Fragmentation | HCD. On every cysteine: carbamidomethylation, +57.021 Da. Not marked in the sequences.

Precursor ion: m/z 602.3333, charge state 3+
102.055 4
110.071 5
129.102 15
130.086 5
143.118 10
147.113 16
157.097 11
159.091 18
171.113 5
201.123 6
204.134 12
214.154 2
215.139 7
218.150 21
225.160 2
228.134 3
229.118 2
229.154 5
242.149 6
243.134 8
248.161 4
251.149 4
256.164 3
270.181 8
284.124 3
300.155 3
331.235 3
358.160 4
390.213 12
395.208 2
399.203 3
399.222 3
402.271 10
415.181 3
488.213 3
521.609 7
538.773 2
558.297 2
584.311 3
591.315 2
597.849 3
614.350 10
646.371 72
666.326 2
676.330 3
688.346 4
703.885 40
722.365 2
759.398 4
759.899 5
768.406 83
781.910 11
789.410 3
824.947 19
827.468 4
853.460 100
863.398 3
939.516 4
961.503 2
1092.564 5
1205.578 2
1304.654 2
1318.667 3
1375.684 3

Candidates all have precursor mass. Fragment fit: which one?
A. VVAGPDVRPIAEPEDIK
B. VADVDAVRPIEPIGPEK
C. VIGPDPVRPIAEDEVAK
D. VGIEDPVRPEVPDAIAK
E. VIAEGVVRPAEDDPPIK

D: VGIEDPVRPEVPDAIAK. Matched b and y ions stand at 5 for A, 3 for B, 5 for C, 16 for D and 2 for E.

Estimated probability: 0.99
Annotated peaks: 147.113 (y1) | 218.150 (y2) | 331.235 (y3) | 402.271 (y4) | 614.350 (y6) | 939.516 (y9) | 597.849 (y11(2+)) | 646.371 (y12(2+)) | 703.885 (y13(2+)) | 768.406 (y14(2+)) | 824.947 (y15(2+)) | 853.460 (y16(2+)) | 157.097 (b2) | 270.181 (b3) | 399.222 (b4) | 1092.564 (b10) | 130.086 (y1-NH3) | 201.123 (y2-NH3) | 759.398 (y14-H2O(2+)) | 759.899 (y14-NH3(2+)) | 129.102 (a2) | 143.118 (int. GI-CO) | 171.113 (int. GI) | 215.139 (int. IE-CO) | 229.118 (int. EV) | 243.134 (int. IE) | 256.164 (int. AIA) | 284.124 (int. PDA) | 300.155 (int. GIE) | 358.160 (int. IED) | 415.181 (int. GIED) | 102.055 (imm E)